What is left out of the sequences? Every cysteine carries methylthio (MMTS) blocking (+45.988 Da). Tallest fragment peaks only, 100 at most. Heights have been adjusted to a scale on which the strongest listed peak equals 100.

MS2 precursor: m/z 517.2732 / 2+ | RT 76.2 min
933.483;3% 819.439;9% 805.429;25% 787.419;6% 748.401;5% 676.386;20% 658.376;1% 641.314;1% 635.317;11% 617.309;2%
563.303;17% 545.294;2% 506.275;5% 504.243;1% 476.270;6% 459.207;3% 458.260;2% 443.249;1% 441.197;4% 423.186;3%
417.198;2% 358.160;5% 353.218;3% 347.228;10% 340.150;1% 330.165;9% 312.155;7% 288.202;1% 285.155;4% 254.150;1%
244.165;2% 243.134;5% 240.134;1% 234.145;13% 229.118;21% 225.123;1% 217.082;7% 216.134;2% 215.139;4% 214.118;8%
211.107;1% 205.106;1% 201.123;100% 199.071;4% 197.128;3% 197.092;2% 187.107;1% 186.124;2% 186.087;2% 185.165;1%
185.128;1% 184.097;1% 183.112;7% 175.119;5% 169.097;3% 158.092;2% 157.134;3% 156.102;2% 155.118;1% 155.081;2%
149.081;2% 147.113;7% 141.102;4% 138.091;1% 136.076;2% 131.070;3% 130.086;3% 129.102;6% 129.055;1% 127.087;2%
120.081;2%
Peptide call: DLELSELSK, very high, 99%
Molecular formula: C44H76N10O18
Monoisotopic mass: 1032.5339 Da
Precursor mass error: -2.0 ppm
Matched intensity: 69%
Backbone bonds with an ion: 7 of 8
Residues the ladder does not order: D1-L2
Annotated peaks: y1+ = 147.113, y2+ = 234.145, y3+ = 347.228, y4+ = 476.270, y5+ = 563.303, y6+ = 676.386, y7+ = 805.429, b2+ = 229.118, b3+ = 358.160, y1-H2O+ = 129.102, y1-NH3+ = 130.086, y2-H2O+ = 216.134, y4-H2O+ = 458.260, y5-H2O+ = 545.294, y6-H2O+ = 658.376, y7-H2O+ = 787.419, b2-H2O+ = 211.107, b3-H2O+ = 340.150, a2+ = 201.123, a3+ = 330.165, int SE-H2O = 199.071, int LE-CO = 215.139, int SE = 217.082, int LE-H2O = 225.123, int LE = 243.134, int SELS = 417.198, int LELS = 443.249, int ELSE = 459.207

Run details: Material from Marchantia polymorpha was analysed. Digest: trypsin. Spectra were acquired by HCD fragmentation; the instrument was Orbitrap Exploris 480.